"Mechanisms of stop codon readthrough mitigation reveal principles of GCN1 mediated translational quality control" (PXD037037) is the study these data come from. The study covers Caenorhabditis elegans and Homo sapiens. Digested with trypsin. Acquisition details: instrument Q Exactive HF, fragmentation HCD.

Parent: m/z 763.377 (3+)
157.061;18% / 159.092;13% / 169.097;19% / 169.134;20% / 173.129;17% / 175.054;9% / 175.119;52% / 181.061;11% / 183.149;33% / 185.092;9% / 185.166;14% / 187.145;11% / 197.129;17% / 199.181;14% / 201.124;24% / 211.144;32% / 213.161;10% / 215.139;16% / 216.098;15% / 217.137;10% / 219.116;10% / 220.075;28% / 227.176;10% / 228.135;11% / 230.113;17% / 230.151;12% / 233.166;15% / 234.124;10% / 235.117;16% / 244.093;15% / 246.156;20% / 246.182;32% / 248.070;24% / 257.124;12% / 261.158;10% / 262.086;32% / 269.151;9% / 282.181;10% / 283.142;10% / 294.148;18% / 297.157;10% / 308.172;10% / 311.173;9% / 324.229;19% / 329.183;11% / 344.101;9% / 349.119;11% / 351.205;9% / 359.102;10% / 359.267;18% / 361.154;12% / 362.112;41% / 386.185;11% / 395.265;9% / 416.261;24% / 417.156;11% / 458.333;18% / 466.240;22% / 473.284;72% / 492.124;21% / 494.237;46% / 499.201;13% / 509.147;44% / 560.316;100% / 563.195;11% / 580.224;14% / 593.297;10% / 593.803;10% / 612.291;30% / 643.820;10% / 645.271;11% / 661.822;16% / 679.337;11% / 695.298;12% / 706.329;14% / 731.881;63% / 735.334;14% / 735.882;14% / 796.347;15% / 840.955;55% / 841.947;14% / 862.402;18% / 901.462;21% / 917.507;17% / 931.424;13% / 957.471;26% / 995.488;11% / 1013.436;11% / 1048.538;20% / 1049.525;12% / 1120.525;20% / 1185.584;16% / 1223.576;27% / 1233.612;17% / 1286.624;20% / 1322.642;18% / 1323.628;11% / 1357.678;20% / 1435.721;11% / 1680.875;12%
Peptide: C[+57.0215]SNM[+15.9949]VPILATHMNTEDVLVK (confidence 0.99)
Mods: carbamidomethylation on C1 and oxidation on M4; Formula: C96H162N26O32S3; Calculated monoisotopic mass: 2287.1011 Da; Bonds covered: 13 of 19; Protein's organism: Caenorhabditis elegans; Observed mass: 2287.109 Da; Order taken from the database: C1-S2, P6-I7, N13-D16, V19-K20
Identified fragments:
* 840.955 = y15++
* 509.147 = b4
* 362.112 = b3
* 246.182 = y2
* 612.291 = b11-NH3++
* 220.075 = a2
* 1223.576 = b11-NH3
* 248.070 = b2
* 492.124 = b4-NH3
* 1048.538 = y9
* 1357.678 = y12
* 1286.624 = y11
* 324.229 = PIL internal
* 359.267 = y3
* 458.333 = y4
* 917.507 = y8
* 1185.584 = y10
* 735.882 = y13++
* 931.424 = b8
* 1680.875 = y15
* 361.154 = NM[+15.9949]V internal
* 349.119 = SNM[+15.9949] internal
* 679.337 = y12++
* 593.803 = y10++ M+1
* 643.820 = y11++
* 593.297 = y10++
* 344.101 = b3-H2O
* 395.265 = PILA internal